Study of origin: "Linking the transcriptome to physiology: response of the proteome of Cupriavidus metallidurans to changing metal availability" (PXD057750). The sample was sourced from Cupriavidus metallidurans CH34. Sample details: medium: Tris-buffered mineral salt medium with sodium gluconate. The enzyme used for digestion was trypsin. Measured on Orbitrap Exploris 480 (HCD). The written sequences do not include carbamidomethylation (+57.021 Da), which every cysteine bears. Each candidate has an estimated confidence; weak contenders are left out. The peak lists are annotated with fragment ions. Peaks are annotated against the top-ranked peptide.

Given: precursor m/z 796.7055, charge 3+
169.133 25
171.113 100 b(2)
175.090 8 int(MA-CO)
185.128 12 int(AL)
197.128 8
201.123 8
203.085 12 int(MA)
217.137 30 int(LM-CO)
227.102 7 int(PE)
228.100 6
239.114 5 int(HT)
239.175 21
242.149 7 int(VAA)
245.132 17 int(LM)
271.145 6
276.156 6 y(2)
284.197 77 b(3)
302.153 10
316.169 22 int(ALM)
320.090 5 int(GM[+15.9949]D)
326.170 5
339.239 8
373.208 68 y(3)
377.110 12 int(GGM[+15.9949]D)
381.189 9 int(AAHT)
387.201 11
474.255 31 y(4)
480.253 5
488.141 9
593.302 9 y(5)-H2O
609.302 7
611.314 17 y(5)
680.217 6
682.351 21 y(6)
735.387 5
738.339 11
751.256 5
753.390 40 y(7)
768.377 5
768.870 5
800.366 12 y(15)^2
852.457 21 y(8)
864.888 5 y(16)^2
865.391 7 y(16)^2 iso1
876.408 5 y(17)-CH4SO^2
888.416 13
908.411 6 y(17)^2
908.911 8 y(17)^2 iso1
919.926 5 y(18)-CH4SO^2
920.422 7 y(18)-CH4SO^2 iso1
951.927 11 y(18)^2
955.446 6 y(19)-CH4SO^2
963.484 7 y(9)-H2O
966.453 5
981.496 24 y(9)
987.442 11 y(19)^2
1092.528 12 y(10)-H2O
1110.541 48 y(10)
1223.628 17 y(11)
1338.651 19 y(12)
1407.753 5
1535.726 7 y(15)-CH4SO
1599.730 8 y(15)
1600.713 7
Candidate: VALMASSEGGM[+15.9949]DIEEVAAHTPEK (99%)
Chemical formula: C99H162N26O38S2; Monoisotopic mass: 2387.0985 Da; Bond coverage: 18 of 22; Neutral mass: 2387.095 Da; Order not fixed by the main ion series: V1-A2, G9-M11, E22-K23